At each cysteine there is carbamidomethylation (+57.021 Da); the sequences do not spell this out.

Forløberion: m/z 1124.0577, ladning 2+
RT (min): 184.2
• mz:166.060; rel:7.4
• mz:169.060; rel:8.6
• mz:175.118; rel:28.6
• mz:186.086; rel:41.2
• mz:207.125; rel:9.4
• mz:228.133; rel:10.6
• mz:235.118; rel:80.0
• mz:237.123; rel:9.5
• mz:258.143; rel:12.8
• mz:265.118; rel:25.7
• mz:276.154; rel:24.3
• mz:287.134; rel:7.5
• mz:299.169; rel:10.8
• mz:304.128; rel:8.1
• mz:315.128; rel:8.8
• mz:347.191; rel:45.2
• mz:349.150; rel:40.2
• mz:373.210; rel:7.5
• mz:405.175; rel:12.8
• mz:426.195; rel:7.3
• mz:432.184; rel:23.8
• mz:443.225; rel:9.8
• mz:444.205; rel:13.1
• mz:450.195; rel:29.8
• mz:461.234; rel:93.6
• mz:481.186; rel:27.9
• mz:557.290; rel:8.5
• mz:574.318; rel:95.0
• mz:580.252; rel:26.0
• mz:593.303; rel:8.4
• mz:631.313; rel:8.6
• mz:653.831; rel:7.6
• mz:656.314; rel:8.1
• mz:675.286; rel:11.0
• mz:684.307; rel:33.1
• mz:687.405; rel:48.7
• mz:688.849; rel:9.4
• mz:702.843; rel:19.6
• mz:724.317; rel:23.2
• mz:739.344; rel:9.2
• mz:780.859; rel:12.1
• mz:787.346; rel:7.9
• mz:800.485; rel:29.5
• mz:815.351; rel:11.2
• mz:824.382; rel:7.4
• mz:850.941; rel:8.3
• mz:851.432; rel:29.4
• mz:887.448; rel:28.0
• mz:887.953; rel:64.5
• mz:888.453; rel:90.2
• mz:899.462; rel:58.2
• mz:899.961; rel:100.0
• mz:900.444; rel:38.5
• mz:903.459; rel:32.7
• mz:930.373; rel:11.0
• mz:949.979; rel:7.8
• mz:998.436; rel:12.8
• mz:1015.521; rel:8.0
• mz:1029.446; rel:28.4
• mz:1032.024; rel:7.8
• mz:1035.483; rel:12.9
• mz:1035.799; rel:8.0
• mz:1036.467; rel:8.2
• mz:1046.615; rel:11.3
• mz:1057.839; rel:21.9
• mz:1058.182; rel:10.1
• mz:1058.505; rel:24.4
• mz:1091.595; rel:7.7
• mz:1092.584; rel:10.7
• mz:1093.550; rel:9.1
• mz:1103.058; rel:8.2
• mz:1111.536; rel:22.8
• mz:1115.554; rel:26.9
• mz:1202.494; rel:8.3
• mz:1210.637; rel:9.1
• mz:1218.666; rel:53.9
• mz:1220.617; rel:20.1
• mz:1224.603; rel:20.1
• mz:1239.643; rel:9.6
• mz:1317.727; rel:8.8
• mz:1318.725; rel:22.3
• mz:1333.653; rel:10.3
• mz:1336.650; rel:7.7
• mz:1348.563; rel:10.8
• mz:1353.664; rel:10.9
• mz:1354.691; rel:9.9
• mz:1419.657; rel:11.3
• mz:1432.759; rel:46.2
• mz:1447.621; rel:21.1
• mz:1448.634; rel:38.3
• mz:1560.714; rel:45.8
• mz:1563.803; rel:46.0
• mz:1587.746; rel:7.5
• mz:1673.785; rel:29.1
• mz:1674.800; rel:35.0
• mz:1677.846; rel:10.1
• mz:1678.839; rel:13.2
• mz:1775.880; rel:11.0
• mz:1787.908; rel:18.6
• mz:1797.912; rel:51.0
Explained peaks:
276.154  y_2 +EK
347.191  y_3 +A
461.234  y_4 +N
574.318  y_5 +I
687.405  y_6 +I
800.485  y_7 +I
1046.615  y_9 +FV
1218.666  y_11 +GD
1317.727  y_12 +V
1432.759  y_13 +D
1563.803  y_14 +M
850.941  y_15^2 +H
1797.912  y_16 +P
899.462  y_16^2
949.979  y_17^2 +T
186.086  b_2 +AN
349.150  b_3 +Y
450.195  b_4 +T
684.307  b_6 +PH
815.351  b_7 +M
930.373  b_8 +D
1029.446  b_9 +V
1348.563  b_12 +GDF
1447.621  b_13 +V
724.317  b_13^2
1560.714  b_14 +I
780.859  b_14^2
1673.785  b_15 +I
258.143  y_2-18
443.225  y_4-18
444.205  y_4-17
557.290  y_5-17
169.060  b_2-17
432.184  b_4-18
656.314  a_6
1115.554  parent-17^2
207.125  internal PH-28
228.133  internal IN
235.118  internal PH
237.123  internal YT-28
265.118  internal YT
299.169  internal INA
315.128  internal NAE
481.186  internal PHMD
580.252  internal PHMDV
899.961  y_16^2 iso1
1674.800  b_15 iso1
Likeliest peptide: ANYTPHMDVGDFVIIINAEK
Est. probability: 99%
Error: -1.5 ppm; Matched intensity: 62%; Backbone bonds with an ion: 16 of 19; Measured neutral mass: 2246.101 Da

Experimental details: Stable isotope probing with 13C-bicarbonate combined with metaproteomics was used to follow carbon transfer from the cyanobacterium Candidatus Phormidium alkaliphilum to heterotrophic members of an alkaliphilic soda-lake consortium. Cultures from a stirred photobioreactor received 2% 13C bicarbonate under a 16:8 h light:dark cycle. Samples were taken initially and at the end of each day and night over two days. Recorded for this sample: organism: cyanobacterial consortium (Candidatus Phormidium alkaliphilum with heterotrophic bacteria); material: cell pellet; treatment: 13C-bicarbonate (2% 13C); setting: stirred photobioreactor, 16:8 h light:dark. The peptides come from proteins digested with trypsin. Acquisition details: instrument Q Exactive, fragmentation HCD.